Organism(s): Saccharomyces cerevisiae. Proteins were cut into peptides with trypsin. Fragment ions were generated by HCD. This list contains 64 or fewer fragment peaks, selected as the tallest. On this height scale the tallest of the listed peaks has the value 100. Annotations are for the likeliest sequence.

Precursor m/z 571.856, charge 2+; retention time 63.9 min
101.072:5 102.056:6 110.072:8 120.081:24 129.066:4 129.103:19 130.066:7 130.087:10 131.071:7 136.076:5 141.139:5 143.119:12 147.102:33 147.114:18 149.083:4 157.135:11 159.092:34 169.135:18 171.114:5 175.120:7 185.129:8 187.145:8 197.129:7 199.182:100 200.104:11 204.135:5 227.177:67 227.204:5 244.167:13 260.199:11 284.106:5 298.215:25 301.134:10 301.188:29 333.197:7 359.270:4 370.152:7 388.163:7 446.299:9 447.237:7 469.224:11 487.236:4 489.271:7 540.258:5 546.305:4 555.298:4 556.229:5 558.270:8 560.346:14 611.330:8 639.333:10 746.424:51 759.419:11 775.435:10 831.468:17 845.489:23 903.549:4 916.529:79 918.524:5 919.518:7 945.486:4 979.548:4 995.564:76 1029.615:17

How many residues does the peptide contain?
The peptide is 10 residues long.

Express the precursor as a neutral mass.
With 1.00728 as the proton mass, (m/z − 1.00728) × 2 = 1141.697 Da.

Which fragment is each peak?
147.114: y(1); 260.199: y(2); 359.270: y(3); 446.299: y(4); 560.346: y(5); 746.424: y(6); 845.489: y(7); 916.529: y(8); 1029.615: y(9); 227.177: b(2); 298.215: b(3); 129.103: y(1)-H2O; 130.087: y(1)-NH3; 199.182: a(2); 143.119: int. AV-CO; 157.135: int. LA-CO; 171.114: int. AV; 185.129: int. LA; 301.134: int. WN; 370.152: int. WNS-H2O; 388.163: int. WNS; 487.236: int. VWNS; 159.092: imm(W)

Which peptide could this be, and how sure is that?
#1 ILAVWNSVIK 99%

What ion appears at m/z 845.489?
At m/z 845.489 the ion is y(7), which denotes the last 7 residues (VWNSVIK), charge 1+.

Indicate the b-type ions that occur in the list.
b2 and b3.

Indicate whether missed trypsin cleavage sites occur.
Zero.

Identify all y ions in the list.
y1, y2, y3, y4, y5, y6, y7, y8 and y9.